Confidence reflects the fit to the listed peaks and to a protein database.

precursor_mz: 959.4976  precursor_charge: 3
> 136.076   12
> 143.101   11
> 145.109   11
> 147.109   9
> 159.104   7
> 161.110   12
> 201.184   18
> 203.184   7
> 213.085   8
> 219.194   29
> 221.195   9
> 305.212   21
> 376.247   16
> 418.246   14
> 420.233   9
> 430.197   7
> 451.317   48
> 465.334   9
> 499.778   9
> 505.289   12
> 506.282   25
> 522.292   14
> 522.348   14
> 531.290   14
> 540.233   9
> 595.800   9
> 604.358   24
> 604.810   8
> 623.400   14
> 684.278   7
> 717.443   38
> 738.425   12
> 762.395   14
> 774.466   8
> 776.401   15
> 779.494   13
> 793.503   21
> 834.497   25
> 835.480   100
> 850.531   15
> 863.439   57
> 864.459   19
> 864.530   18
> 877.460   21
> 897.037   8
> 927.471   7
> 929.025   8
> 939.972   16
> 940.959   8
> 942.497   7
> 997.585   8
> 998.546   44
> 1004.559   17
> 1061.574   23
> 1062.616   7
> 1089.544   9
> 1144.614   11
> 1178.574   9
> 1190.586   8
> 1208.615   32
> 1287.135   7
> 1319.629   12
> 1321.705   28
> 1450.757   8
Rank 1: (itraq8)-AEVLGTEGM(ox)IQTDNVYPN(deam)TAK(itraq8)
Confidence: very strong
Elemental formula: C110[13C]14H202N30[15N]2O43S | Intensity explained: 48% | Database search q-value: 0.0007 | Order not shown by the fragments: T6-E7, Q11-V15
Identified fragments: 451.317 is y1 +K(itraq8), 522.348 is y2 +A, 623.400 is y3 +T, 738.425 is y4 +N(deam), 835.480 is y5 +P, 418.246 is y5^2, 998.546 is y6 +Y, 499.778 is y6^2, 376.247 is b1 +(itraq8)-A, 505.289 is b2 +E, 604.358 is b3 +V, 717.443 is b4 +L, 774.466 is b5 +G, 1004.559 is b7 +TE, 1061.574 is b8 +G, 1208.615 is b9 +M(ox), 1321.705 is b10 +I, 1144.614 is b9-CH4SO, 1190.586 is b9-H2O, 213.085 is internal-PN(deam), 136.076 is imm(Y), 305.212 is whole tag

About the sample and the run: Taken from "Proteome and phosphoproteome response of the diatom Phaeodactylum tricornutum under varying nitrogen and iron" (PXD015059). The sample is from Phaeodactylum tricornutum. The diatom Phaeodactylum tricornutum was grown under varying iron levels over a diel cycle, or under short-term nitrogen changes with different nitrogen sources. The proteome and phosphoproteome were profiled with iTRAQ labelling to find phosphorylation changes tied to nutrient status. Digestion enzyme: trypsin. The instrument used was LTQ Orbitrap Velos.